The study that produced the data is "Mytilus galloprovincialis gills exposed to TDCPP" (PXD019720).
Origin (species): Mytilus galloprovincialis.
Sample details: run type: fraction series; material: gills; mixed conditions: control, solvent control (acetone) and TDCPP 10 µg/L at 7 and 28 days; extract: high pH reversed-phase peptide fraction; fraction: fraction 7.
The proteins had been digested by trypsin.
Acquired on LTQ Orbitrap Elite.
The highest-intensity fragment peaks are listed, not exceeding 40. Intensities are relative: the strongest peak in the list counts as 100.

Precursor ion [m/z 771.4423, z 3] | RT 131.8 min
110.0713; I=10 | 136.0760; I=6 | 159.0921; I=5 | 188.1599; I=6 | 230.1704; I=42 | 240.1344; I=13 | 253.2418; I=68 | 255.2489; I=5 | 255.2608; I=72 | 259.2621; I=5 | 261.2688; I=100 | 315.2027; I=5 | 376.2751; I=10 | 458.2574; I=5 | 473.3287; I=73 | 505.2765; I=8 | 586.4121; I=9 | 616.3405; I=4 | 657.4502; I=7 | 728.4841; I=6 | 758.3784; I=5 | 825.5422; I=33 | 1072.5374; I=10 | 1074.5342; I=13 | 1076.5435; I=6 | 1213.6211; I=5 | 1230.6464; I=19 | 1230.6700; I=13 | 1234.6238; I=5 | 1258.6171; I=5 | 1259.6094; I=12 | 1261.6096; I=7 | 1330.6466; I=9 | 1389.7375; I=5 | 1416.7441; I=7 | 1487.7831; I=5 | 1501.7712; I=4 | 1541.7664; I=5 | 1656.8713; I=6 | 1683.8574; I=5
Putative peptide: [TMT6plex]-GGNWNK[TMT6plex]DWAPAALPK[TMT6plex]
Reliability: 0.99
Mods: a TMT 6/10/11-plex tag on the N-terminus, a TMT 6/10/11-plex tag on K6 and a TMT 6/10/11-plex tag on K15
Theoretical neutral mass: 2311.3046 Da
Error: +0.2 ppm
Share of listed intensity explained: 36%
Specificity: one end was not made by the enzyme
Identified fragments:
  159.0921 W immonium
  230.1704 tag ion
  240.1344 int APA
  376.2751 y1
  458.2574 b3
  473.3287 y2
  586.4121 y3
  657.4502 y4
  728.4841 y5
  758.3784 b5
  825.5422 y6
  1230.6700 b7
  1416.7441 b8
  1487.7831 b9